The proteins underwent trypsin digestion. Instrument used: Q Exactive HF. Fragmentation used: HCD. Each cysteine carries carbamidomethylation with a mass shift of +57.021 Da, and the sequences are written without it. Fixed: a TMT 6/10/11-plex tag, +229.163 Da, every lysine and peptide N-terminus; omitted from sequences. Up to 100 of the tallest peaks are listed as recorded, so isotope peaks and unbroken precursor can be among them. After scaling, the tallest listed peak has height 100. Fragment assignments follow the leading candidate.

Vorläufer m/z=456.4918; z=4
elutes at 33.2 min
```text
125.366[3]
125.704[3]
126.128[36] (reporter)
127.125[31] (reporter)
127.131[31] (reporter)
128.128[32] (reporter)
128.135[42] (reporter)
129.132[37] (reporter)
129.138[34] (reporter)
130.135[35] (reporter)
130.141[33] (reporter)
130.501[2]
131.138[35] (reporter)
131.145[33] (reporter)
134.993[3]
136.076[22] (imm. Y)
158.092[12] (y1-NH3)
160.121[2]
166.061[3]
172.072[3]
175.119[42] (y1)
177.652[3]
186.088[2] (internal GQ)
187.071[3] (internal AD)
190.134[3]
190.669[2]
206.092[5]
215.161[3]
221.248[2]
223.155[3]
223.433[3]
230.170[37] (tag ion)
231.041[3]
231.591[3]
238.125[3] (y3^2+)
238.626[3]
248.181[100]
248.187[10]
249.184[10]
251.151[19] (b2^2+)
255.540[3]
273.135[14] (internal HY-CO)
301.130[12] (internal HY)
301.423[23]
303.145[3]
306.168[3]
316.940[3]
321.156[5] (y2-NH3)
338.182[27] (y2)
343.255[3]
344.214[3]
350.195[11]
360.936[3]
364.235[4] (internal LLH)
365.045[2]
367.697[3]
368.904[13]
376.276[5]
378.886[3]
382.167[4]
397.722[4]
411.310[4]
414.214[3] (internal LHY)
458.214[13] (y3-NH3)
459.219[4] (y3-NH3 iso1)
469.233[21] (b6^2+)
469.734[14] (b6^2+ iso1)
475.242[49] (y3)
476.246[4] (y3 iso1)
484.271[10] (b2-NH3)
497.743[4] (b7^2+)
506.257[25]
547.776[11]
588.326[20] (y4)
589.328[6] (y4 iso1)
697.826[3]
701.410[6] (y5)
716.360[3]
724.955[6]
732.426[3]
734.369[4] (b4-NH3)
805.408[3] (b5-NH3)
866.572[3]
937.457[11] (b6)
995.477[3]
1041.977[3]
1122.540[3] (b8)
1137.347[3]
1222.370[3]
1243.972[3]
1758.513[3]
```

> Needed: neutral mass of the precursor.
Subtract 1.00728 from the m/z and multiply the result by 4: 1821.938 Da.

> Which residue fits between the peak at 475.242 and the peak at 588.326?
Gap: 113.084 | Match: leucine or isoleucine (L/I) | Residue mass: 113.084

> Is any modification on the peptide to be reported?
Modifications to report: none.

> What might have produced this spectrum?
{"RDYSADGQLLHYR": 0.99}

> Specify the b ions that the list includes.
b2, b6, b7 and b8.